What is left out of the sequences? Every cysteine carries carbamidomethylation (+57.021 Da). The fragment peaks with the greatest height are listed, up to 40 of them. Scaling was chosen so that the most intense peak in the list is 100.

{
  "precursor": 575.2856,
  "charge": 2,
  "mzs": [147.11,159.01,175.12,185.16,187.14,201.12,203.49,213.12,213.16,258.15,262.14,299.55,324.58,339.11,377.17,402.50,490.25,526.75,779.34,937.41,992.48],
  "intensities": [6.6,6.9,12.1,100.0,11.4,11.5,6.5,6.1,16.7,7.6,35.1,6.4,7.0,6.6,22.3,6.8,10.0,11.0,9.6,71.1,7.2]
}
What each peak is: 147.11 [y1]; 185.16 [a2]; 201.12 [LS internal]; 213.16 [b2]; 262.14 [y2]; 377.17 [y3]; 490.25 [y4]; 779.34 [y7]; 937.41 [y9]
Potential peptides: {"VLSASSDLN(+0.98)DK": "99%"}
Calculated mass: 1148.5561 Da
Precursor mass error: +0.5 ppm
Bond coverage: 6 of 10
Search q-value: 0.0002
Observed mass: 1148.557 Da
Order not shown by the fragments: V1-L2, S3-A4, S5-D7

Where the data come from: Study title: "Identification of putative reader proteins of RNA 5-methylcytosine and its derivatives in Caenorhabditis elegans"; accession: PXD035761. The sample originates from Caenorhabditis elegans. Conditions of this sample: material: whole worm lysate, RNA bait pulldown; time: gravid adult; medium: NGM plates with E. coli HB101. Proteins were cut into peptides with trypsin. The instrument used was Q Exactive. The software merged each recognised isotope cluster into one peak at charge 1.